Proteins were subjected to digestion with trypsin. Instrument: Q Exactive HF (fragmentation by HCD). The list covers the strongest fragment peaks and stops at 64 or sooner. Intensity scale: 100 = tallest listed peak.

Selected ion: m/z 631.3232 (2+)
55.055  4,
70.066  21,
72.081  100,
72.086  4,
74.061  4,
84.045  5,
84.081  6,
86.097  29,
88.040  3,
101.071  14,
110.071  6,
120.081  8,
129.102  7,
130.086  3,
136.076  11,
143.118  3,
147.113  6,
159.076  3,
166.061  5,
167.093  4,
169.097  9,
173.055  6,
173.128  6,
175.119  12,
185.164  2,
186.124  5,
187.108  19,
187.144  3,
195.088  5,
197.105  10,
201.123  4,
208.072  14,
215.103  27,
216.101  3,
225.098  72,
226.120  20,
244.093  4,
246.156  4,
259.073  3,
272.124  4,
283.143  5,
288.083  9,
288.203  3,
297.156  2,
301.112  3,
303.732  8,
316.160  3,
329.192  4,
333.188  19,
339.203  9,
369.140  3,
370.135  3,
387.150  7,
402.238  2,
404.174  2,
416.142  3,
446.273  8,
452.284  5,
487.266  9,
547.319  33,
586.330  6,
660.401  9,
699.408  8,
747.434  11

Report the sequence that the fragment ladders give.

For precursor m/z 631.3232 and charge 2+: neutral mass 1260.632 Da.

Reading from the C-terminal end, the y series starts at water plus a proton (19.018):
y1 175.119: +156.101 = R
y2 246.156: +71.037 = A
y3 333.188: +87.032 = S
y4 446.273: +113.085 = L/I
y5 547.319: +101.046 = T
y6 660.401: +113.082 = L/I
y7 747.434: +87.033 = S
What is left from the last y ion to MH+: 514.21 = an open gap

b series, read from the N-terminus, beginning at a proton (1.007):
b2 215.103: +214.096 = possibly D + V (order not shown)
b3 272.124: +57.021 = G
b4 387.150: +115.026 = D

From b 387.150, y 747.434 and the neutral mass: 128.06 = Q

These steps get as far as <214.096>GDQSLTLSAR, leaving the gaps open. L = Leu or Ile.

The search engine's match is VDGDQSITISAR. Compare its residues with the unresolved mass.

- VD: calculated 214.095, observed 214.096
The whole peptide comes to 1260.631 Da, against 1260.632 measured.

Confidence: 0.99
Matched peaks:
- V immonium, 72.081
- T immonium, 74.061
- Q-NH3 immonium, 84.045
- L/I immonium, 86.097
- D immonium, 88.040
- Q immonium, 101.071
- int SA, 159.076
- int DG, 173.055
- int SI-CO, 173.128
- y1, 175.119
- a2, 187.108
- int SI, 201.123
- b2, 215.103
- int DQ, 244.093
- y2, 246.156
- b3, 272.124
- int DGD, 288.083
- int GDQ, 301.112
- y3-NH3, 316.160
- y3, 333.188
- b4-H2O, 369.140
- b4, 387.150
- int DGDQ, 416.142
- y4, 446.273
- y5, 547.319
- y6, 660.401
- y7, 747.434